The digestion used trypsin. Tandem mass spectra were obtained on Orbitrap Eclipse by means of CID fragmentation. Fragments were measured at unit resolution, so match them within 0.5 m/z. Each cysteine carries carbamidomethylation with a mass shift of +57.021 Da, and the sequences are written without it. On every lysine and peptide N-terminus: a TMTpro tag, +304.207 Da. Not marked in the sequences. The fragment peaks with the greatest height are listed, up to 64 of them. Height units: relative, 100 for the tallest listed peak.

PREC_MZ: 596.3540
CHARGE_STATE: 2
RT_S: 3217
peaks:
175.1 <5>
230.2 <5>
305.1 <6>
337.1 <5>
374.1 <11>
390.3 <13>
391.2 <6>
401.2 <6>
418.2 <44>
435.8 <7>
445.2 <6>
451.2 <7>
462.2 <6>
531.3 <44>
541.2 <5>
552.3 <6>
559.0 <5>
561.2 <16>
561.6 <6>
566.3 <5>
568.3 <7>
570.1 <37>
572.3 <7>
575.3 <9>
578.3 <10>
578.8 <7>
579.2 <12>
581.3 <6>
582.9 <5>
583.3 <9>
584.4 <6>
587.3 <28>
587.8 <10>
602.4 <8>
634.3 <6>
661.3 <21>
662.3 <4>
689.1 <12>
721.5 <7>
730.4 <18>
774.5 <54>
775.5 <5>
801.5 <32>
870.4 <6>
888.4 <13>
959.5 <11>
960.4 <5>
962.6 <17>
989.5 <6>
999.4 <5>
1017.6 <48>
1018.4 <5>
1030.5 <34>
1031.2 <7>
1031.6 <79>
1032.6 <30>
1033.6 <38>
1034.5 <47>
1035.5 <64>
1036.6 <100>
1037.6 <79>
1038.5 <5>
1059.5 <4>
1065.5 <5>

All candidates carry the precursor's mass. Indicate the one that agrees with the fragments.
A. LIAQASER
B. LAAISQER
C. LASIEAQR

(A)
b and y ions matched in the spectrum: 12 for A, 5 for B and 6 for C.

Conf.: 99%
Fragment annotation: y7 774.5, b7 1017.6, b2 531.3, b1 418.2, b5 801.5, precursor-H2O^2 587.3, y6 661.3, b4 730.4, a1 390.3, b6 888.4, y3-NH3 374.1, b3 602.4, y5-H2O 572.3, y4-NH3 445.2, y3 391.2, y4 462.2, b6-H2O 870.4, y1 175.1, y7 M+1 775.5, b7 M+1 1018.4, y6 M+1 662.3